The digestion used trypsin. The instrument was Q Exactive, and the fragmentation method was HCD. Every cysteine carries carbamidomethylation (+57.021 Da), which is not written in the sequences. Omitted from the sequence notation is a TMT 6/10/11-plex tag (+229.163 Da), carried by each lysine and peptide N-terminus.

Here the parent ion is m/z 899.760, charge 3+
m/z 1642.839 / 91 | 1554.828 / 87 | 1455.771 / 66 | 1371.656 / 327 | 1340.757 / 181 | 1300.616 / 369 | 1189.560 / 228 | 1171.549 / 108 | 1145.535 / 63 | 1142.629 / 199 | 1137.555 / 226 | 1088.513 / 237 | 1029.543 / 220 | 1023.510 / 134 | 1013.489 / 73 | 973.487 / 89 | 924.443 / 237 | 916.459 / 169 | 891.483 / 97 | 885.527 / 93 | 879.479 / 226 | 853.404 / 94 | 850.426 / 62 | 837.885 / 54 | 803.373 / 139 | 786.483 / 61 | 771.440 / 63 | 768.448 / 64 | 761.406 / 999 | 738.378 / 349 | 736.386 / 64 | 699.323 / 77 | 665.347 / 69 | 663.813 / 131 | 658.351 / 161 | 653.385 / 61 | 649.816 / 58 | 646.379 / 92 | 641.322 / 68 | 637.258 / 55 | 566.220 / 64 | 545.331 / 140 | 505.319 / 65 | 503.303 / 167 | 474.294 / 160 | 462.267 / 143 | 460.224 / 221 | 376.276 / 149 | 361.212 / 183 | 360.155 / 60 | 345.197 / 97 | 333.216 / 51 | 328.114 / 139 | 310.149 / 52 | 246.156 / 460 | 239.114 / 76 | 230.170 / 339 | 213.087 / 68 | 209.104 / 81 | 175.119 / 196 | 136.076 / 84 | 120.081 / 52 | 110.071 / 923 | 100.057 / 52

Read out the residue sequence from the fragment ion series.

The neutral mass calculated from the precursor m/z 899.760 and charge 3+ is 2696.258 Da.

y series, C-terminal end first, starting from the mass of water plus a proton (19.018):
y1 175.119: +156.101 = R
y? 462.267: +287.148 = possibly M + R
y? 738.378: +276.111 = possibly E + F
y? 853.404: +115.026 = D
y? 924.443: +71.039 = A
y? 1023.510: +99.067 = V
y? 1137.555: +114.045 = N
y? 1300.616: +163.061 = Y
y? 1371.656: +71.040 = A
From the last y ion to the intact peptide (MH+): 1325.61 = residues left unassigned

b ladder, read from the N-terminal end, beginning with a proton (1.007):
b1 361.212: +360.205 = M with the terminal +229.16
b2 474.294: +113.082 = L/I
b3 545.331: +71.037 = A
b4 646.379: +101.048 = T
b5 761.406: +115.027 = D
b7 973.487: +212.081 = possibly D + P
b8 1088.513: +115.026 = D
b9 1189.560: +101.047 = T

Between the cleavages of b 1189.560 and y 1371.656, by the precursor mass: 137.06 = H

Sequence with mass gaps: MLATD<gap 212.081>DTHAYNVAD<gap 276.111><gap 287.148>R. Leu and Ile weigh the same, so both are written L.

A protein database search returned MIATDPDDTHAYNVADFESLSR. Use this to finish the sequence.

The gap of 212.081 is PD, calculated 212.080.
The gap of 276.111 is FE, calculated 276.111.
The gap of 287.148 is SLS, calculated 287.148.
Its calculated mass is 2696.259 Da, and the precursor gives 2696.258.

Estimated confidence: 99%
Peak labels: 110.071 is imm(H); 120.081 is imm(F); 136.076 is imm(Y); 175.119 is y1; 209.104 is internal HA; 213.087 is internal DP; 230.170 is whole tag; 239.114 is internal TH; 310.149 is internal THA; 328.114 is internal DPD; 333.216 is a1; 361.212 is b1; 462.267 is y4; 474.294 is b2; 545.331 is b3; 566.220 is internal PDDTH; 637.258 is internal PDDTHA; 646.379 is b4; 663.813 is b10^2; 738.378 is y6; 761.406 is b5; 837.885 is b13^2; 853.404 is y7; 924.443 is y8; 973.487 is b7; 1023.510 is y9; 1088.513 is b8; 1137.555 is y10; 1171.549 is b9-18; 1189.560 is b9; 1300.616 is y11; 1371.656 is y12